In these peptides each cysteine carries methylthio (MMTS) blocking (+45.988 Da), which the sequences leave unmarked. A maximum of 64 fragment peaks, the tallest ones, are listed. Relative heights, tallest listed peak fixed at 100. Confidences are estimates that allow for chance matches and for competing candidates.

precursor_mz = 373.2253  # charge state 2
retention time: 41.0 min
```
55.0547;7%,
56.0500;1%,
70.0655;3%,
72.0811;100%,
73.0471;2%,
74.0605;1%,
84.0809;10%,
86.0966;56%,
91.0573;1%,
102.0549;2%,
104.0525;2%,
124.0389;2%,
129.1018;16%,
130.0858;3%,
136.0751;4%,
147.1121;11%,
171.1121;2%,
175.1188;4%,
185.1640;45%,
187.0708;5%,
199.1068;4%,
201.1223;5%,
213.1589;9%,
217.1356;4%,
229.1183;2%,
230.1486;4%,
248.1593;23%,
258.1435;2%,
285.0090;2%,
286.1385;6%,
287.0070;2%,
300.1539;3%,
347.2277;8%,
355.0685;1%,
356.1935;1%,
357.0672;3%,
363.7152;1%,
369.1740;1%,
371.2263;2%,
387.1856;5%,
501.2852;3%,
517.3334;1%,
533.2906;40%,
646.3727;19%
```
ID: VLGEVTK (confidence 99%)
Chemical formula: C33H60N8O11 | Calculated mass: 744.4382 Da | Explained intensity: 88% | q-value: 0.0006 | Protein's organism: Saccharomyces cerevisiae | Measured neutral mass: 744.436 Da
Matched peaks:
```
55.0547;7% unassigned,
56.0500;1% unassigned,
70.0655;3% unassigned,
72.0811;100% imm(V),
73.0471;2% unassigned,
74.0605;1% imm(T),
84.0809;10% imm(K-NH3),
86.0966;56% imm(L/I),
91.0573;1% unassigned,
102.0549;2% imm(E),
104.0525;2% unassigned,
124.0389;2% unassigned,
129.1018;16% y1-H2O,
130.0858;3% y1-NH3,
136.0751;4% unassigned,
147.1121;11% y1,
171.1121;2% int. LG,
175.1188;4% unassigned,
185.1640;45% a2,
187.0708;5% int. GE,
199.1068;4% unassigned,
201.1223;5% int. VT,
213.1589;9% b2,
217.1356;4% unassigned,
229.1183;2% int. EV,
230.1486;4% y2-H2O,
248.1593;23% y2,
258.1435;2% y5-H2O++,
285.0090;2% unassigned,
286.1385;6% int. GEV,
287.0070;2% unassigned,
300.1539;3% int. LGE,
347.2277;8% y3,
355.0685;1% unassigned,
356.1935;1% unassigned,
357.0672;3% unassigned,
363.7152;1% unassigned,
369.1740;1% unassigned,
371.2263;2% unassigned,
387.1856;5% int. GEVT,
501.2852;3% unassigned,
517.3334;1% unassigned,
533.2906;40% y5,
646.3727;19% y6
```

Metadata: The sample was taken from Saccharomyces cerevisiae. Experimental condition: material: whole cell lysate, affinity pulldown eluate; medium: YPD; time: mid-exponential phase. Proteolytic enzyme: trypsin. Recorded on Q Exactive.